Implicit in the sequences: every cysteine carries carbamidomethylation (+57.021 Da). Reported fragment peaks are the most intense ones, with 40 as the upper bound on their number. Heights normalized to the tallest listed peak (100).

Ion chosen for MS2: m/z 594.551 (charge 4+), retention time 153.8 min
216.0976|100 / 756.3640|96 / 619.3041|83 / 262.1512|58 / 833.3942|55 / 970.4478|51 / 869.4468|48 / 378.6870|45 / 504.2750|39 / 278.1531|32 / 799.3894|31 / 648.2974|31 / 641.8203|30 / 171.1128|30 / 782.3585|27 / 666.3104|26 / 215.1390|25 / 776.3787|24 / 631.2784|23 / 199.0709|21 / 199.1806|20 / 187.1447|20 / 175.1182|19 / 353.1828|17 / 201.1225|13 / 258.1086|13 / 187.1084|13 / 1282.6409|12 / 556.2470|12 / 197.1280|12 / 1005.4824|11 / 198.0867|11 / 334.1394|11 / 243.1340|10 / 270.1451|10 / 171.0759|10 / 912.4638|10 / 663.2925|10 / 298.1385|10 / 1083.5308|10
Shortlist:
- TNYTSVLTNVGAALHGFHDVMK (strong, 90%)
Modified residues: none
Elemental formula: C105H163N29O32S
Theoretical neutral mass: 2374.1740 Da
Explained intensity: 36%
Bonds covered: 8 of 21
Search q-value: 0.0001
Observed mass: 2374.175 Da
Peak assignments: 278.1531 (y2) | 776.3787 (y6) | 833.3942 (y7) | 970.4478 (y8) | 1083.5308 (y9) | 1282.6409 (y12) | 641.8203 (y12(2+)) | 216.0976 (b2) | 666.3104 (b6) | 198.0867 (b2-H2O) | 199.0709 (b2-NH3) | 648.2974 (b6-H2O)

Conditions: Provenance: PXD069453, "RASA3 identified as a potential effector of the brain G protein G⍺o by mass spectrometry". The sample was sourced from Mus musculus. Experimental condition: material: whole brain lysate immunoprecipitate; treatment: control IgG IP; extract: gel plug in-gel tryptic digest. Peptides were produced with trypsin as the protease. Acquisition was done on Q Exactive Plus.